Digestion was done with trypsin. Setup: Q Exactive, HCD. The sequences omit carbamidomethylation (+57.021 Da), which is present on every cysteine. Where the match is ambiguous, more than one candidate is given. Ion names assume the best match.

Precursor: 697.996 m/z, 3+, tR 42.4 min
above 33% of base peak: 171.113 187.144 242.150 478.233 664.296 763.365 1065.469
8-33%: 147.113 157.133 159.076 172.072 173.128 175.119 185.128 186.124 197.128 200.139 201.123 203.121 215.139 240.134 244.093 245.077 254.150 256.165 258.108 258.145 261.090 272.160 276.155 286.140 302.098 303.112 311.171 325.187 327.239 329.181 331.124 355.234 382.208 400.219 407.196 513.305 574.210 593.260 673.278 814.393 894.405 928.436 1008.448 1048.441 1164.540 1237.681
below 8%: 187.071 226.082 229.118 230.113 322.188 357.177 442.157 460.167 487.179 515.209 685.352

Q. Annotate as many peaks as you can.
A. y1 +K = 147.113 | y2 +E = 276.155 | y3 +M = 407.196 | y4 +A = 478.233 | y5 +D = 593.260 | y6 +A = 664.296 | y7 +V = 763.365 | y8 +M = 894.405 | y9 +N = 1008.448 | y10 +G = 1065.469 | y11 +V = 1164.540 | b2 +VA = 171.113 | b3 +A = 242.150 | b4 +I = 355.234 | b6 +SA = 513.305 | b8 +GD = 685.352 | b9 +E = 814.393 | b10 +N = 928.436 | y2-H2O = 258.145 | y10-NH3 = 1048.441 | a4 = 327.239 | internal AI-CO = 157.133 | internal SA = 159.076 | internal GN = 172.072 | internal IS-CO = 173.128 | internal AI = 185.128 | internal AD = 187.071 | internal IS = 201.123 | internal EN-H2O = 226.082 | internal EN = 244.093 | internal DE = 245.077 | internal AIS-H2O = 254.150 | internal AAI = 256.165 | internal ADA = 258.108 | internal ME = 261.090 | internal AIS = 272.160 | internal VAD = 286.140 | internal GDE = 302.098 | internal GNM = 303.112 | internal ISAG = 329.181 | internal SAGD = 331.124 | internal VADA = 357.177

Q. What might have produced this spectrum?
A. VAAISAGDENVGNMVADAMEK
Match probability: 0.99
Lower-ranked matches: nothing close